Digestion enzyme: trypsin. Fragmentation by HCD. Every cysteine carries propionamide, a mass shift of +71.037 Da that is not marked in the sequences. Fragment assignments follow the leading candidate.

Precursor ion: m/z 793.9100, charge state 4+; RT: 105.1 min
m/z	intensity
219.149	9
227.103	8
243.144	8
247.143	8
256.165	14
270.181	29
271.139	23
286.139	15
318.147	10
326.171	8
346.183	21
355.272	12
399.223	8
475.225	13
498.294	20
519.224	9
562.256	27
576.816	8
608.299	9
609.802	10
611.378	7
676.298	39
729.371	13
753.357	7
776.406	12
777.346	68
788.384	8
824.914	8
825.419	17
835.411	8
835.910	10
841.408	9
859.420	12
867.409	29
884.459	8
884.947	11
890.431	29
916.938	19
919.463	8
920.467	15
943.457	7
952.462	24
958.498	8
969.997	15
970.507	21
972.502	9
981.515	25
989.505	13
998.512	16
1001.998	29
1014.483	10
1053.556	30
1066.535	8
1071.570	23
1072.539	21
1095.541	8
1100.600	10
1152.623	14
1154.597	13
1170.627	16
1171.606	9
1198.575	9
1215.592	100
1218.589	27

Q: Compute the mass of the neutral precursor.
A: 3171.611 Da [(m/z − 1.00728) × 4].

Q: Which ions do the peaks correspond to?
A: y3 +GNR = 346.183, y4 +E = 475.225, y5 +S = 562.256, y6 +N = 676.298, y7 +T = 777.346, y8 +I = 890.431, y9 +V = 989.505, y11 +PE = 1215.592, y11++ = 608.299, y14++ +GGK = 729.371, y16++ +M(+15.99)E = 867.409, y17++ +V = 916.938, y18++ +A = 952.462, y19++ +V = 1001.998, b3 +VIG = 270.181, b5 +ID = 498.294, b6 +L = 611.378, b11 = 1071.570, b12 +V = 1170.627, y11-NH3 = 1198.575, y16-CH4SO++ = 835.411, y17-CH4SO++ = 884.947, y18-CH4SO++ = 920.467, y18-H2O++ = 943.457, y19-CH4SO++ = 969.997, b11-H2O = 1053.556, b12-H2O = 1152.623, b20-H2O++ = 970.507, internal PE = 227.103, internal GGK = 243.144, internal GID = 286.139, internal AVM(+15.99) = 318.147, internal PEV = 326.171, internal IGID = 399.223, y16-CH4SO++ isotope = 835.910

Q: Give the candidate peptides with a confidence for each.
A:
#1 VIGIDLGTTNSVVAVM(+15.99)EGGKPEVITNSEGNR (near certain)

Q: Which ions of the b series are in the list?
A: b3, b5, b6, b11 and b12.